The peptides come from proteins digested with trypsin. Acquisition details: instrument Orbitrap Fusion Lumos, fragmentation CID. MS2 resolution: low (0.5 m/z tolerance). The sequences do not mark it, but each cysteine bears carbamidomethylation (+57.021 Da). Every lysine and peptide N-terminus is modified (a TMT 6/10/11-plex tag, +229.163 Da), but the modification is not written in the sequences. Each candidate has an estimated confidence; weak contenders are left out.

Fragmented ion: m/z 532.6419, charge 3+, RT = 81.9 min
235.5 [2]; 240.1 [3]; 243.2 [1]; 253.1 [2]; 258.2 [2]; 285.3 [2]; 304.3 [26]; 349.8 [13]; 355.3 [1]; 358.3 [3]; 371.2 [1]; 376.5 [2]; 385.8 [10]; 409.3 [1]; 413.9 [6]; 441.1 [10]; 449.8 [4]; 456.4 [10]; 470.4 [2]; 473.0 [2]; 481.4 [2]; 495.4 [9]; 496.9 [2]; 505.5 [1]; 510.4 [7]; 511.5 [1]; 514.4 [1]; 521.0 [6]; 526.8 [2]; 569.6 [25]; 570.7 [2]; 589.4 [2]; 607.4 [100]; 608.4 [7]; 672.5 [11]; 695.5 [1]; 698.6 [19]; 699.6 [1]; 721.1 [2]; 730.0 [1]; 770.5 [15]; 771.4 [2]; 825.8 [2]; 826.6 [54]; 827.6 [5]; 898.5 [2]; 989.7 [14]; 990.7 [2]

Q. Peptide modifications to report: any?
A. Nope.

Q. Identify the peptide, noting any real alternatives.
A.
#1 LLLEQYPTRPH (confidence 0.99)

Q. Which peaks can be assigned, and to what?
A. 607.4: y5, 826.6: b5, 304.3: y5^2+, 569.6: b3, 698.6: b4, 770.5: y6, 989.7: b6, 349.8: b4^2+, 672.5: b9^2+, 441.1: y7-18^2+ or y7-17^2+, 456.4: b2, 385.8: y6^2+, 495.4: b6^2+, 510.4: y4, 608.4: y5 isotope, 413.9: b5^2+, 827.6: b5 isotope, 449.8: y7^2+, 526.8: p-18^3+, 721.1: b10^2+, 253.1: y2, 898.5: y7, 771.4: y6 isotope, 990.7: b6 isotope, 570.7: b3 isotope, 699.6: b4 isotope, 511.5: y4 isotope

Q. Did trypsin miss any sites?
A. None.